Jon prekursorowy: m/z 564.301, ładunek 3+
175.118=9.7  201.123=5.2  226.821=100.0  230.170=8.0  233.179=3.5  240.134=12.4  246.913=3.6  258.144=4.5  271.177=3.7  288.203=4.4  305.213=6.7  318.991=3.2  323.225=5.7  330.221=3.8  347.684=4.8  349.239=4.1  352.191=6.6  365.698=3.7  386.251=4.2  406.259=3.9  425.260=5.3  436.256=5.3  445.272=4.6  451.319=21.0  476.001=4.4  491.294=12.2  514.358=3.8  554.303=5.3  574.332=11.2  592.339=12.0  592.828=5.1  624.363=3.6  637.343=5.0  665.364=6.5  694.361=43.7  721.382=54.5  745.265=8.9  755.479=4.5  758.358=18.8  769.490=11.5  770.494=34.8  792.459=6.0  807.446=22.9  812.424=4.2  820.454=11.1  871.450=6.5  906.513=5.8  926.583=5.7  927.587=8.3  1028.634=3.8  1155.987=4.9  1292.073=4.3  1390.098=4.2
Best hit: (+304.21)-WTEVIGM(+15.99)EHIR, probability 99%
Modified residues: a TMTpro tag on the N-terminus and oxidation on M7; Calculated monoisotopic mass: 1689.8833 Da; Backbone bonds with an ion: 9 of 10; Precursor neutral mass: 1689.881 Da; Order not shown by the fragments: G6-M7
Fragment annotation:
175.118=9.7[y1]  201.123=5.2[?]  226.821=100.0[?]  230.170=8.0[?]  233.179=3.5[?]  240.134=12.4[?]  246.913=3.6[?]  258.144=4.5[?]  271.177=3.7[y2-NH3]  288.203=4.4[y2]  305.213=6.7[whole tag]  318.991=3.2[?]  323.225=5.7[?]  330.221=3.8[?]  347.684=4.8[?]  349.239=4.1[?]  352.191=6.6[?]  365.698=3.7[?]  386.251=4.2[?]  406.259=3.9[?]  425.260=5.3[y3]  436.256=5.3[?]  445.272=4.6[?]  451.319=21.0[?]  476.001=4.4[?]  491.294=12.2[b1]  514.358=3.8[?]  554.303=5.3[y4]  574.332=11.2[b2-H2O]  592.339=12.0[b2]  592.828=5.1[?]  624.363=3.6[?]  637.343=5.0[y5-CH4SO]  665.364=6.5[?]  694.361=43.7[y6-CH4SO]  721.382=54.5[b3]  745.265=8.9[?]  755.479=4.5[?]  758.358=18.8[y6]  769.490=11.5[?]  770.494=34.8[?]  792.459=6.0[a4]  807.446=22.9[y7-CH4SO]  812.424=4.2[?]  820.454=11.1[b4]  871.450=6.5[y7]  906.513=5.8[y8-CH4SO]  926.583=5.7[?]  927.587=8.3[?]  1028.634=3.8[?]  1155.987=4.9[?]  1292.073=4.3[?]  1390.098=4.2[?]

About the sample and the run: Digested with trypsin. For these measurements the instrument was Orbitrap Fusion Lumos.